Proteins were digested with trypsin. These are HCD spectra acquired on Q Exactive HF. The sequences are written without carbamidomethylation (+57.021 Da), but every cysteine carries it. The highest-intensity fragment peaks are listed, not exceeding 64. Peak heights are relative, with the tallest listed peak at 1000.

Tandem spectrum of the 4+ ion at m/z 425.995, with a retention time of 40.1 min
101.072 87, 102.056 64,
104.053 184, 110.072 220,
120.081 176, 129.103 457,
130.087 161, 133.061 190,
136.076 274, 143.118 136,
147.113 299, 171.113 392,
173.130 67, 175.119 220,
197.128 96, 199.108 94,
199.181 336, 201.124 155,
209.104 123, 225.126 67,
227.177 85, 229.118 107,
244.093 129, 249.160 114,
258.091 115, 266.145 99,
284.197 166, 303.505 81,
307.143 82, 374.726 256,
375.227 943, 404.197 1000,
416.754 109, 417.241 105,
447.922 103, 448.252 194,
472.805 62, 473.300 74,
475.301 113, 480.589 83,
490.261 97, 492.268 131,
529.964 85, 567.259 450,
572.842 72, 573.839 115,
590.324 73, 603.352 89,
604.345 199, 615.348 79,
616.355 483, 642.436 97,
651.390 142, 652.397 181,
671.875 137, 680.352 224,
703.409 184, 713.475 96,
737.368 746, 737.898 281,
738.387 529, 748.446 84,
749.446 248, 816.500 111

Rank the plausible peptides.
ILDQSAEKIVETAKR
ID confidence: confident

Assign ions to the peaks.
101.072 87 imm Q, 102.056 64 imm E,
104.053 184 ?, 110.072 220 ?,
120.081 176 ?, 129.103 457 ?,
130.087 161 ?, 133.061 190 ?,
136.076 274 ?, 143.118 136 ?,
147.113 299 ?, 171.113 392 ?,
173.130 67 ?, 175.119 220 y1,
197.128 96 ?, 199.108 94 ?,
199.181 336 a2, 201.124 155 ?,
209.104 123 ?, 225.126 67 ?,
227.177 85 b2, 229.118 107 ?,
244.093 129 ?, 249.160 114 ?,
258.091 115 ?, 266.145 99 ?,
284.197 166 ?, 303.505 81 ?,
307.143 82 ?, 374.726 256 ?,
375.227 943 ?, 404.197 1000 ?,
416.754 109 ?, 417.241 105 ?,
447.922 103 ?, 448.252 194 ?,
472.805 62 y8²⁺, 473.300 74 ?,
475.301 113 y4, 480.589 83 ?,
490.261 97 ?, 492.268 131 y13³⁺,
529.964 85 y14³⁺, 567.259 450 ?,
572.842 72 y10²⁺, 573.839 115 ?,
590.324 73 ?, 603.352 89 ?,
604.345 199 y5, 615.348 79 ?,
616.355 483 y11²⁺, 642.436 97 ?,
651.390 142 ?, 652.397 181 ?,
671.875 137 y12-NH3²⁺, 680.352 224 ?,
703.409 184 y6, 713.475 96 ?,
737.368 746 ?, 737.898 281 y13²⁺,
738.387 529 ?, 748.446 84 ?,
749.446 248 ?, 816.500 111 y7
Further peaks fit a co-eluting peptide: LGLYPCK, 2+, precursor 425.73. Ions: y1 147.113, b2 171.113, b3 284.197, y2 307.143, y3 404.197, y4 567.259, y5 680.352, y6 737.368